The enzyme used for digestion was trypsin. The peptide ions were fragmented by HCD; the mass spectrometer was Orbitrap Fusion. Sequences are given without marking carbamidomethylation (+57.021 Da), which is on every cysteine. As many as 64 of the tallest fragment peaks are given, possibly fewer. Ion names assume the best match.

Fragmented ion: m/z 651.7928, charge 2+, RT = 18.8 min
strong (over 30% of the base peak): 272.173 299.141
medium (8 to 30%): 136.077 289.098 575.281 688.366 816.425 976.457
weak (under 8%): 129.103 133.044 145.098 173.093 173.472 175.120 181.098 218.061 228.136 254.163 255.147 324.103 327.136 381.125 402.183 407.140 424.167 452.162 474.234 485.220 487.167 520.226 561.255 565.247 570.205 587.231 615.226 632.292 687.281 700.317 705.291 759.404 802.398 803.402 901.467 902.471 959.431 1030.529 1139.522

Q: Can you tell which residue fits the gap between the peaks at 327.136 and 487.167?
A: The gap equals 160.031 and corresponds to cysteine (C) with carbamidomethylation, which has a residue mass of 160.031.

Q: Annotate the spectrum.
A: 272.173 (y(2)); 299.141 (a(2)); 976.457 (y(9)); 136.077 (Y immonium); 816.425 (y(8)); 289.098 (int. CGA); 688.366 (y(6)); 575.281 (y(5)); 327.136 (b(2)); 133.044 (C(cam) immonium); 759.404 (y(7)); 175.120 (y(1)); 487.167 (b(3)); 561.255 (y(10)-18^2); 452.162 (int. YCGA); 255.147 (y(2)-17); 218.061 (int. CG); 1139.522 (y(10)); 402.183 (int. CGAL); 587.231 (a(5)); 615.226 (b(5)); 381.125 (int. YCG); 474.234 (y(4)); 324.103 (int. YC); 254.163 (y(2)-18); 959.431 (y(9)-17)

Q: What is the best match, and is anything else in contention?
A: YYCGALTSDPR
Posterior probability: 0.99

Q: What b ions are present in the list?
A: b2, b3 and b5.

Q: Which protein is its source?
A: Uncharacterized protein (KsCSTR_32730, Q1Q4L1, Kuenenia stuttgartiensis), residues 32 to 42.

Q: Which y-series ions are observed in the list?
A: y1, y2, y4, y5, y6, y7, y8, y9 and y10.

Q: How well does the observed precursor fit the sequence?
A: The m/z should be 651.7928 in theory, so the error is 0.0 ppm.